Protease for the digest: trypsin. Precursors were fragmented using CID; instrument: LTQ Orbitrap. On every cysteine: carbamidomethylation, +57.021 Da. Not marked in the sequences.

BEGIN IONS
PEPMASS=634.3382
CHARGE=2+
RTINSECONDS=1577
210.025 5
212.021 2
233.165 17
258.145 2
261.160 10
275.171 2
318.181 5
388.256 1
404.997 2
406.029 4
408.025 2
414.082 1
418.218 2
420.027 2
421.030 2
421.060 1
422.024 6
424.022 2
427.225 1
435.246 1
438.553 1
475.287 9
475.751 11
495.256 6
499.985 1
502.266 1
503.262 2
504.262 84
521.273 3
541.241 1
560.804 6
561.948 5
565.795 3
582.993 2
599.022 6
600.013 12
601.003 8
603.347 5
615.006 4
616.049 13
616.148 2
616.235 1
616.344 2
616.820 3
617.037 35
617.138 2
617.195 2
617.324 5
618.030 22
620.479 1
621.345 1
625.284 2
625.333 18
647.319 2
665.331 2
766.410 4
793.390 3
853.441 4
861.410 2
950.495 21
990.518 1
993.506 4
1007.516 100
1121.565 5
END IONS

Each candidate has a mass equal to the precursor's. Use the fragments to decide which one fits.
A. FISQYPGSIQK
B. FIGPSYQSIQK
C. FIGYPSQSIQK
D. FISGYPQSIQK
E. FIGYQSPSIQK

B

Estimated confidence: high
Peak annotations:
233.165,a2
258.145,y2-NH3
261.160,b2
275.171,y2
318.181,b3
388.256,y3
418.218,y7-H2O++
427.225,y7++
475.287,y4
475.751,y8++
495.256,y9-H2O++
502.266,b5
504.262,y9++
560.804,y10++
603.347,y5
625.333,prec-H2O++
647.319,b6-H2O
665.331,b6
766.410,y6
793.390,b7
853.441,y7
950.495,y8
993.506,b9
1007.516,y9
1121.565,b10